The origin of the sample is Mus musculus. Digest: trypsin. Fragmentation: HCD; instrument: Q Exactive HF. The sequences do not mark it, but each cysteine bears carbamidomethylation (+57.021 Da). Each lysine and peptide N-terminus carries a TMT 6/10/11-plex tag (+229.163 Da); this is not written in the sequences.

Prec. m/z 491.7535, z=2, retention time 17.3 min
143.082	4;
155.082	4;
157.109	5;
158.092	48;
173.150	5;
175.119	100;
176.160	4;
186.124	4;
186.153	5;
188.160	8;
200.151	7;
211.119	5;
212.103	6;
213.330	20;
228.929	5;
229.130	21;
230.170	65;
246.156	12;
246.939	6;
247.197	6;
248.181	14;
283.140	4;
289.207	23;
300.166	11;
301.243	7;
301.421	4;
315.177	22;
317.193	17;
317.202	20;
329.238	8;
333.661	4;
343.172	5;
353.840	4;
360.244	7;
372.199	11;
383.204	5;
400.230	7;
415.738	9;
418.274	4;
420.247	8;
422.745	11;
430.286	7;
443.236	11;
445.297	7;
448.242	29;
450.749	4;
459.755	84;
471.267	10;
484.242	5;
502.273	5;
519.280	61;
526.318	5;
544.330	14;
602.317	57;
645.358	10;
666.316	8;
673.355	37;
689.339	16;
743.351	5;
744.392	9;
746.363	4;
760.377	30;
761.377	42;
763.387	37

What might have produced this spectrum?
1. SMAM(+15.99)AAR: 99%

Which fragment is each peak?
175.12  y1
246.16  y2
317.19  y3
317.20  b1
448.24  b2
519.28  b3
666.32  b4
157.11  y1-H2O
158.09  y1-NH3
229.13  y2-NH3
300.17  y3-NH3
400.23  y4-CH4SO
471.27  y5-CH4SO
602.32  b4-CH4SO
673.36  b5-CH4SO
744.39  b6-CH4SO
289.21  a1
420.25  a2
459.76  p-CH4SO++
230.17  tag ion

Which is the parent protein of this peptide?
Myosin-9 (Myh9, Q8VDD5), residues 1606 to 1612.